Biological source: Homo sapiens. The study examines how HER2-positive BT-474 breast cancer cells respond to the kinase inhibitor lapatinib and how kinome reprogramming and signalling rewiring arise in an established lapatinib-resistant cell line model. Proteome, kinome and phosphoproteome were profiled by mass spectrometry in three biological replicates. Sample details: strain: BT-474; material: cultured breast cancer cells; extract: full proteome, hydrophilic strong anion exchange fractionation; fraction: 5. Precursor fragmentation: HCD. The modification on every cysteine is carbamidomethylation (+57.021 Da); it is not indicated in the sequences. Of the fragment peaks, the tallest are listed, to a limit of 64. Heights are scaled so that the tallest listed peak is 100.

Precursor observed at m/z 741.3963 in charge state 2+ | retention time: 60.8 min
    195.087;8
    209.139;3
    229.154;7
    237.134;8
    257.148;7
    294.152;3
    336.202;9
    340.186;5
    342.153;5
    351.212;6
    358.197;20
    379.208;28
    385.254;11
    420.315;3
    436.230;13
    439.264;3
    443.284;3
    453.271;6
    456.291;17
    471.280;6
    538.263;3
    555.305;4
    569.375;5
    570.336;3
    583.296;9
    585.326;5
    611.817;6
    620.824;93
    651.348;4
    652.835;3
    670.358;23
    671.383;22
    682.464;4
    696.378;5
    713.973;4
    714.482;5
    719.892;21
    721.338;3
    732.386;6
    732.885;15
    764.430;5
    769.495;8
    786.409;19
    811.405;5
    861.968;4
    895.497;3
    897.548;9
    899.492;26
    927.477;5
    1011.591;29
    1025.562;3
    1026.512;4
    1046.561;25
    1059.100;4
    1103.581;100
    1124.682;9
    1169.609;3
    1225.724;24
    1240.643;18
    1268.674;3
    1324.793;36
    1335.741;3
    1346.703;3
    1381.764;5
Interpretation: [+43.0058]-VVHGFLDTNPAIR 0.99
Modifications: carbamylation on the N-terminus
Formula: C66H104N20O19
Error: -0.4 ppm
Explained intensity: 61%
Bond coverage: 9 of 12
Neutral mass: 1480.778 Da
Residues the ladder does not order: P10-R13
Fragment assignments:
456.29  y4
570.34  y5
671.38  y6
786.41  y7
899.49  y8
1046.56  y9
1103.58  y10
1240.64  y11
620.82  y11++
670.36  y12++
379.21  b3
436.23  b4
583.30  b5
696.38  b6
811.41  b7
439.26  y4-NH3
611.82  y11-H2O++
351.21  a3
555.31  a5
732.39  prec-H2O++
732.89  prec-NH3++
195.09  int(HG)
209.14  int(VH-CO)
237.13  int(VH)
342.15  int(HGF)